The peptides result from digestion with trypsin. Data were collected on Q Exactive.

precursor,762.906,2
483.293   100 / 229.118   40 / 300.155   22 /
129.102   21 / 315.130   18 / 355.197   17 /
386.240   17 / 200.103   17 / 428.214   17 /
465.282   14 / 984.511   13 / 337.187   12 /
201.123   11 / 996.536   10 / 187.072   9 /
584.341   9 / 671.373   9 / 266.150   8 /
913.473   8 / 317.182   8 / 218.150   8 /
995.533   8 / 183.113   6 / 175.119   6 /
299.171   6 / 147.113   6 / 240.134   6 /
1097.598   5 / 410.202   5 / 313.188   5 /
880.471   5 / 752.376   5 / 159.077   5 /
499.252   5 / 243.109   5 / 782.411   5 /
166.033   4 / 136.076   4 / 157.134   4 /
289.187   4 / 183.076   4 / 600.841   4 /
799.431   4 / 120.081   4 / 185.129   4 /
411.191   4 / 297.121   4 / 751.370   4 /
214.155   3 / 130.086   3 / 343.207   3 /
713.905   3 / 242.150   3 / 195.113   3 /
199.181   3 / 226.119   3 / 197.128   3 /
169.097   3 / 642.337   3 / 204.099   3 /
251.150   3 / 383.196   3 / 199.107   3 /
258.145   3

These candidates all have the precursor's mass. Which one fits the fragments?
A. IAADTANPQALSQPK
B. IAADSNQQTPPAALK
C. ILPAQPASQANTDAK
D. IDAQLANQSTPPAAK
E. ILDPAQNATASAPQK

The answer is D. A count of matched b and y ions gives 2 for A, 2 for B, 2 for C, 14 for D and 2 for E.

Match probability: 99%
Peak assignments: 147.11 = y1 | 218.15 = y2 | 289.19 = y3 | 386.24 = y4 | 483.29 = y5 | 584.34 = y6 | 671.37 = y7 | 799.43 = y8 | 913.47 = y9 | 984.51 = y10 | 1097.60 = y11 | 229.12 = b2 | 300.16 = b3 | 428.21 = b4 | 129.10 = y1-H2O | 130.09 = y1-NH3 | 782.41 = y8-NH3 | 410.20 = b4-H2O | 411.19 = b4-NH3 | 201.12 = a2 | 157.13 = internal LA-CO | 159.08 = internal DA-CO | 169.10 = internal PA | 185.13 = internal LA | 187.07 = internal DA | 195.11 = internal PP | 199.11 = internal TP | 200.10 = internal AQ | 214.16 = internal QL-CO | 240.13 = internal PAA | 242.15 = internal QL | 243.11 = internal NQ | 266.15 = internal PPA | 299.17 = internal LAN | 313.19 = internal AQL | 315.13 = internal DAQ | 337.19 = internal PPAA